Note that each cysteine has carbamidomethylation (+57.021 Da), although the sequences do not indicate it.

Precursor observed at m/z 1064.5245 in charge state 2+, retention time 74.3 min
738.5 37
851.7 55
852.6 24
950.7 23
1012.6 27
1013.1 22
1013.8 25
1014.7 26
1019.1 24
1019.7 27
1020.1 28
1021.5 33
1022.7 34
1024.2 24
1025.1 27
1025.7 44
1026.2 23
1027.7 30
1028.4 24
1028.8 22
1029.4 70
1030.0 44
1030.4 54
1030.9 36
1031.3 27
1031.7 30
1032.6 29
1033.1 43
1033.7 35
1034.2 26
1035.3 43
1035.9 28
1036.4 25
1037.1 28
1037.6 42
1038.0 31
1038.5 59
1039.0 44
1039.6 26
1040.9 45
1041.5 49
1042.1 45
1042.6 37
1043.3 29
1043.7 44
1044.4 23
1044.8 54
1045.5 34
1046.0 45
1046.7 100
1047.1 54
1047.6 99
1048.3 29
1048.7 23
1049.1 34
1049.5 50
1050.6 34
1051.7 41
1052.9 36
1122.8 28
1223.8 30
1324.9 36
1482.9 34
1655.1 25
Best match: [Dimethyl]-TSDAAGDGTTTATVLAESIYR [40%]
Neutral mass: 2127.034 Da
Fragment assignments:
738.5 37 y6
851.7 55 y7
852.6 24 y7 isotope
950.7 23 y8
1012.6 27 ?
1013.1 22 ?
1013.8 25 ?
1014.7 26 ?
1019.1 24 ?
1019.7 27 ?
1020.1 28 ?
1021.5 33 ?
1022.7 34 ?
1024.2 24 ?
1025.1 27 ?
1025.7 44 ?
1026.2 23 ?
1027.7 30 ?
1028.4 24 ?
1028.8 22 ?
1029.4 70 ?
1030.0 44 ?
1030.4 54 ?
1030.9 36 ?
1031.3 27 ?
1031.7 30 ?
1032.6 29 ?
1033.1 43 ?
1033.7 35 ?
1034.2 26 ?
1035.3 43 ?
1035.9 28 ?
1036.4 25 ?
1037.1 28 ?
1037.6 42 ?
1038.0 31 ?
1038.5 59 ?
1039.0 44 ?
1039.6 26 ?
1040.9 45 ?
1041.5 49 ?
1042.1 45 ?
1042.6 37 ?
1043.3 29 ?
1043.7 44 ?
1044.4 23 ?
1044.8 54 ?
1045.5 34 ?
1046.0 45 ?
1046.7 100 ?
1047.1 54 ?
1047.6 99 ?
1048.3 29 ?
1048.7 23 ?
1049.1 34 ?
1049.5 50 ?
1050.6 34 ?
1051.7 41 y9
1052.9 36 ?
1122.8 28 y10
1223.8 30 y11
1324.9 36 y12
1482.9 34 y14
1655.1 25 y16

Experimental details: Sample details: organism: marine plankton community; material: particulate biomass on filter; setting: 300 m depth; station: 5. Enzyme: trypsin. What were the spectra measured on? Orbitrap Fusion. The fragment scans are low resolution (about ±0.5 m/z).